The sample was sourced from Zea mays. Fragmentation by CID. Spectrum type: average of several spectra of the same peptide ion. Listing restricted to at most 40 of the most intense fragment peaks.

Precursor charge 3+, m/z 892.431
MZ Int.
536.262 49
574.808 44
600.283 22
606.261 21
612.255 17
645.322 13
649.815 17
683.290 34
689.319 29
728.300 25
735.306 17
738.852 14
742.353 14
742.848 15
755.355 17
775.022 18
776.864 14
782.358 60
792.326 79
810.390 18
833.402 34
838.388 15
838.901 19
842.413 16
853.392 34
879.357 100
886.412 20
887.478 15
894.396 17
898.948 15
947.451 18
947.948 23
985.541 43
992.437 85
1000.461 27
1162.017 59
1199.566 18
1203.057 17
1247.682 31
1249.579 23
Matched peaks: y9 at 879.357 | y10 at 992.437 | y8 at 792.326 | b8 at 782.358 | b7 at 683.290 | b9 at 853.392 | y14²⁺ at 689.319 | b10 at 1000.461 | y13 at 1249.579 | y20²⁺ 13C at 947.948 | y6 at 606.261 | parent-H2O³⁺ at 886.412 | y20²⁺ at 947.451 | b6 at 612.255 | y25²⁺ at 1203.057 | y7 at 735.306 | y15²⁺ at 738.852
Candidate: GVNPDEAVAFGAAVQGSILSGEGGDETK (moderate, 75%); or GVNPN(+0.98)EAVAFGAAVQGSILSGEGGDETK (very weak, 10%); or GVN(+0.98)PNEAVAFGAAVQGSILSGEGGDETK (very weak, 5%)